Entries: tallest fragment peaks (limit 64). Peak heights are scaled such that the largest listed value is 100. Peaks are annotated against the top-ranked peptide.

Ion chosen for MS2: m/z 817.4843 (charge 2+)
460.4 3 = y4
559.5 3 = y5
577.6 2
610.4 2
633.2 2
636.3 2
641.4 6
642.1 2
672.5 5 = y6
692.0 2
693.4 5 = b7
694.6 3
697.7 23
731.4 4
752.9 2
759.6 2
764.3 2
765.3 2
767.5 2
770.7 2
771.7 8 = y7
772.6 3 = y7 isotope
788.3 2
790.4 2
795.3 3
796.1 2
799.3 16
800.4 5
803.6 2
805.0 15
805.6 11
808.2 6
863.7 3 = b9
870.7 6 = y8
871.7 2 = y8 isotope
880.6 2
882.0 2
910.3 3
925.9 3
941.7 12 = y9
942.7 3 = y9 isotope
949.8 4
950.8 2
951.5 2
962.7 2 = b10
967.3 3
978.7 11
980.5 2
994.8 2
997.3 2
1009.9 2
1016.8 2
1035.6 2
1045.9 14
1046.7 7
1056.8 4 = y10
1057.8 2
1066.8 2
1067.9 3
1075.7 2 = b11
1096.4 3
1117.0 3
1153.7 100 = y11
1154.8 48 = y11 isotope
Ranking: {"(pyro)-QAGLKPDAVVLVATIR": "99%"}
Modifications: cyclisation to pyroglutamate on the N-terminus; Elemental formula: C74H128N20O21; Matched intensity: 51%; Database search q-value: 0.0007; From protein: Formate--tetrahydrofolate ligase (fhs, A0A1M5PPP1); Residues: 317-332; Taxon: Butyrivibrio fibrisolvens; Order not fixed by the main ion series: Q1-K5, A13-R16

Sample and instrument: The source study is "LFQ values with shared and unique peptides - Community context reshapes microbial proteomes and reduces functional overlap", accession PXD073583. Sample details: medium: YCFA medium. Proteins were cut into peptides with trypsin. Acquired with CID fragmentation. Fragment m/z values are accurate only to about 0.5.